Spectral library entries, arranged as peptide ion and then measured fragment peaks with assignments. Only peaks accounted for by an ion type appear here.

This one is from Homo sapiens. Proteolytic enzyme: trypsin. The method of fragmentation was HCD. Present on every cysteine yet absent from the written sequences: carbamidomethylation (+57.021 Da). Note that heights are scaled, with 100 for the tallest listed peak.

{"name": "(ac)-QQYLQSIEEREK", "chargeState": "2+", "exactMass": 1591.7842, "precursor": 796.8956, "moz": [890.458,1018.514,136.075,282.111,147.113,281.126,561.309,101.071,299.139,171.077,130.086,462.205], "ab": [100.0,95.9,59.7,43.1,34.1,32.4,29.9,28.4,28.2,25.5,24.2,23.4], "ion": ["y7","y8","Y immonium","b2-NH3","y1","b2-H2O","y4","Q immonium","b2","b1","y1-NH3","b3"]}
Posterior probability: 99%